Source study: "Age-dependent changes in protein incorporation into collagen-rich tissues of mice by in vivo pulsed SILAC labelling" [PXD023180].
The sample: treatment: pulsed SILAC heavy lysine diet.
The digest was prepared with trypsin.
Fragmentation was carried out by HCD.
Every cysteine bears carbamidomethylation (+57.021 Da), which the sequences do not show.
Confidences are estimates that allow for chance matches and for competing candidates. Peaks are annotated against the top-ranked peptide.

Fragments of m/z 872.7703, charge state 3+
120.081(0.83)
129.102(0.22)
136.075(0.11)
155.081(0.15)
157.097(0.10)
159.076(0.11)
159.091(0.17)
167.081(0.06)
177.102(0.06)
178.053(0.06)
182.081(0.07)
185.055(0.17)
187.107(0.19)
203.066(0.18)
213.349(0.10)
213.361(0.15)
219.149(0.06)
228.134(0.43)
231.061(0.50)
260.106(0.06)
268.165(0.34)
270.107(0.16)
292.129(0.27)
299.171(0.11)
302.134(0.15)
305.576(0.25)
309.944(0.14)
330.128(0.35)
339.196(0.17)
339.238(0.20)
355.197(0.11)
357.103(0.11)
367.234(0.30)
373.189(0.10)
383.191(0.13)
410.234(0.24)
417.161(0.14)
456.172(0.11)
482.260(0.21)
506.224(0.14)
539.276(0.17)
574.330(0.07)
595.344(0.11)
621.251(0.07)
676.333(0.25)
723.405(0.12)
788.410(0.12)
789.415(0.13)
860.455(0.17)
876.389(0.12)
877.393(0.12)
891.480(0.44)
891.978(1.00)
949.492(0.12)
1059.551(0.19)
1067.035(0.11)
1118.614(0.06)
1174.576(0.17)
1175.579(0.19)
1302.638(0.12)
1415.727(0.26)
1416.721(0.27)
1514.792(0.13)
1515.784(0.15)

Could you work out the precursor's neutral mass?
(m/z − 1.00728) × 3 = 2615.289 Da.

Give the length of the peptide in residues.
Residue count: 25.

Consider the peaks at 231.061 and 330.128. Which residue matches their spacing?
The residue mass of valine (V) is 99.068, which matches the gap of 99.067.

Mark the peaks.
m/z 120.081: imm(F)
m/z 203.066: a2+
m/z 231.061: b2+
m/z 268.165: int(PGL)
m/z 270.107: int(DPG)
m/z 292.129: int(SGF)
m/z 302.134: a3+
m/z 330.128: b3+
m/z 339.196: y3+
m/z 367.234: int(PGLV)
m/z 383.191: int(DPGL)
m/z 410.234: y4+
m/z 417.161: b4+
m/z 456.172: b5-H2O+
m/z 539.276: y5+
m/z 621.251: b6+
m/z 676.333: y6+
m/z 789.415: y7+
m/z 860.455: y8+
m/z 891.480: y17++
m/z 1059.551: y10+
m/z 1174.576: y11+
m/z 1175.579: y11+ isotope
m/z 1302.638: y12+
m/z 1415.727: y13+
m/z 1416.721: y13+ isotope
m/z 1514.792: y14+
m/z 1515.784: y14+ isotope

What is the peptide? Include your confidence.
DDVSGFVDPGLVLQDAQALHEAGEK[+6.0201] (confident)

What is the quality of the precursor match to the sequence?
The mass error is +3.1 ppm, as the calculated m/z is 872.7676.

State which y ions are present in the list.
y3, y4, y5, y6, y7, y8, y10, y11, y12, y13, y14 and y17.